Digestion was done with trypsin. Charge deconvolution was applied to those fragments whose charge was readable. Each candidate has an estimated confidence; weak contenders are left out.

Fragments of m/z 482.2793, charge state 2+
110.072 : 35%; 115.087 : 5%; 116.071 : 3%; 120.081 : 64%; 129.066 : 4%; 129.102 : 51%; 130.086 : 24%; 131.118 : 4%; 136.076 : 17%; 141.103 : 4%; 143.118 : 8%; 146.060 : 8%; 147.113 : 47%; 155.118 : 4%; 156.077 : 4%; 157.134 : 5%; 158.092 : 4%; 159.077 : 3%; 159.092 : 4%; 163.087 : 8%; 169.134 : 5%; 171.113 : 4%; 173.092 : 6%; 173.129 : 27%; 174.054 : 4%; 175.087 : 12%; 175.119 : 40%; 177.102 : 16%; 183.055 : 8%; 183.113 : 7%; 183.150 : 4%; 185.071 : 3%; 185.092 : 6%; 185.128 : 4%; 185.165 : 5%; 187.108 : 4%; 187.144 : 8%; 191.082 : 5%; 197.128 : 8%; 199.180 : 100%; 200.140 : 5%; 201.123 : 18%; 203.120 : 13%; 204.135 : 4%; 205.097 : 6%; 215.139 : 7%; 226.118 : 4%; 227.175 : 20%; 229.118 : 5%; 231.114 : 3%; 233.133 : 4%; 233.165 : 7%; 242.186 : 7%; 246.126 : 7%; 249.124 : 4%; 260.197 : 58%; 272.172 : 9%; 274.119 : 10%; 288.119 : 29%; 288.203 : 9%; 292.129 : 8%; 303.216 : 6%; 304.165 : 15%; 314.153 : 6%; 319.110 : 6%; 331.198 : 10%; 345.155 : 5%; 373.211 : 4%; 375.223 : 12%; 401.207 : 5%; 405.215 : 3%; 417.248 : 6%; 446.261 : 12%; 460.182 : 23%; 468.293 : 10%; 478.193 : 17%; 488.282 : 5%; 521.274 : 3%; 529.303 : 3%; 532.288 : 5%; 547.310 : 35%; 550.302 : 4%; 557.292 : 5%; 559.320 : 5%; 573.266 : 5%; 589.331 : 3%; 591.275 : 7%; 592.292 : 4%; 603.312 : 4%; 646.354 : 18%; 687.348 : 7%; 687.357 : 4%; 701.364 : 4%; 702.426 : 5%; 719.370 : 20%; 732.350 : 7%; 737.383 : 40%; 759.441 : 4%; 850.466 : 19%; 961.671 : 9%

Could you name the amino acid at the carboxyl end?
K, that is, lysine.

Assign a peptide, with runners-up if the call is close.
LLW[Trp->Kynurenin]TADLK, 90%

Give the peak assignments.
| m/z | ion |
|---|---|
| 129.102 | y1-H2O |
| 130.086 | y1-NH3 |
| 147.113 | y1 |
| 159.092 | imm W |
| 199.180 | a2 |
| 227.175 | b2 |
| 242.186 | y2-H2O |
| 260.197 | y2 |
| 288.119 | int TAD |
| 375.223 | y3 |
| 405.215 | int LW[Trp->Kynurenin]T |
| 417.248 | b3 |
| 446.261 | y4 |
| 478.193 | int W[Trp->Kynurenin]TAD |
| 529.303 | y5-H2O |
| 547.310 | y5 |
| 589.331 | b5 |
| 719.370 | y6-H2O |
| 737.383 | y6 |
| 850.466 | y7 |

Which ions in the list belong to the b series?
b2, b3 and b5.